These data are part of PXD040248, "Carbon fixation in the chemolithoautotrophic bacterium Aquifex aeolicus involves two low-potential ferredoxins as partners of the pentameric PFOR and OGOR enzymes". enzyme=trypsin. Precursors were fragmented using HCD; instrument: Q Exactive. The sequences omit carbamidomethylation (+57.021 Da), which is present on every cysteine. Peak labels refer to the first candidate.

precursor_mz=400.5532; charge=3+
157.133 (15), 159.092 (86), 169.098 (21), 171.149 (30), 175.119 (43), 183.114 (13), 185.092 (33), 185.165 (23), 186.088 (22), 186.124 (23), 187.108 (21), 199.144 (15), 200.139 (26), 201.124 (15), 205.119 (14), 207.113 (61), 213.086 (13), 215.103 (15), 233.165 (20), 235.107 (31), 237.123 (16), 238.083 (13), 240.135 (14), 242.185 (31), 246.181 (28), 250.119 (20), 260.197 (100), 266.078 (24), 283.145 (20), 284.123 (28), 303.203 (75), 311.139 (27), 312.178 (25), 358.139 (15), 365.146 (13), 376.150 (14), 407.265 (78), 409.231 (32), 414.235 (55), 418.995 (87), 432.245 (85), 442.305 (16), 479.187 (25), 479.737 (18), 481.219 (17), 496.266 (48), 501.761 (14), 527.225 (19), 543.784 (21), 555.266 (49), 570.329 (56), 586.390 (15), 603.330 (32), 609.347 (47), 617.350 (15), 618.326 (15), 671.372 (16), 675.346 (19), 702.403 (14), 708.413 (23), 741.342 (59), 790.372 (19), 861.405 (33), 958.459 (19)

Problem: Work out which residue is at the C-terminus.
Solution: Lysine, i.e. K.

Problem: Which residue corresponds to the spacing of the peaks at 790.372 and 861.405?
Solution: The distance between the peaks is 71.033, which fits the residue mass of alanine (A), 71.037.

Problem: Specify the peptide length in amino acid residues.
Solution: The peptide is 11 residues long.

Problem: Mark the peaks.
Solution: 159.092 is Imm-W, 242.185 is b2+, 246.181 is y2+, 284.123 is int. PAD, 303.203 is y3+, 414.235 is y4-H2O+, 432.245 is y4+, 479.737 is y9++, 527.225 is int. PADGW, 543.784 is y10++, 618.326 is y5+, 675.346 is y6+, 790.372 is y7+, 861.405 is y8+, 958.459 is y9+

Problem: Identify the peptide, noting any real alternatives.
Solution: LKPADGWEGVK
Match confidence: 0.99
Alternatives: -

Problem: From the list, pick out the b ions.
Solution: b2.

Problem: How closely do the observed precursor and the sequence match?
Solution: Against the calculated m/z of 400.5522, the error is +2.6 ppm.